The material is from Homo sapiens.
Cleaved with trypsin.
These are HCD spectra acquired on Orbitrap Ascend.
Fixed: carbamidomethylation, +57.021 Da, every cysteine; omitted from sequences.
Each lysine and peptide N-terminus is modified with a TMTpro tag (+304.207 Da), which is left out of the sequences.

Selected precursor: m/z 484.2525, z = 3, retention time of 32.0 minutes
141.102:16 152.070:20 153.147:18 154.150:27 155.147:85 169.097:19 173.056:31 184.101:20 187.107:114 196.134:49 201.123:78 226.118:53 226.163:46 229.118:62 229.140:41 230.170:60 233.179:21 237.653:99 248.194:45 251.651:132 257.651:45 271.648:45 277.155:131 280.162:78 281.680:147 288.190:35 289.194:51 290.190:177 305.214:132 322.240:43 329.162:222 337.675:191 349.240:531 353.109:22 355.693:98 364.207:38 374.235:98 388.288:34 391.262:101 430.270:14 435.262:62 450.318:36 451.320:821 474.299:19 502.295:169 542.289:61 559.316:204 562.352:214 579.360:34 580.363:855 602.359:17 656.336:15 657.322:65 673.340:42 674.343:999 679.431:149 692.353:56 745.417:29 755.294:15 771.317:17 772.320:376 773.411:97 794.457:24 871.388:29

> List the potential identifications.
S(ph)QGDVEK
Confidence: very high, 99%

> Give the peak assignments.
173.06 int GD, 201.12 int VE-CO, 226.16 y1++, 229.12 int VE, 281.68 y2-H2O++, 305.21 whole tag, 451.32 y1, 502.30 b2-H3PO4, 559.32 b3-H3PO4, 562.35 y2-H2O, 580.36 y2, 674.34 b4-H3PO4, 679.43 y3, 755.29 b4-NH3, 772.32 b4, 773.41 b5-H3PO4, 794.46 y4, 871.39 b5

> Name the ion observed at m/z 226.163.
The peak at m/z 226.163 comes from y1++, that is, the last residue (K), charge 2+.

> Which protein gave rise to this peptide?
Ankyrin repeat and SAM domain-containing protein 1A (ANKS1A, Q92625), residues 336 to 342.

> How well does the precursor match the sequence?
The computed m/z is 484.2527; the error is therefore -0.3 ppm.

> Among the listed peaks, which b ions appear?
b4 and b5.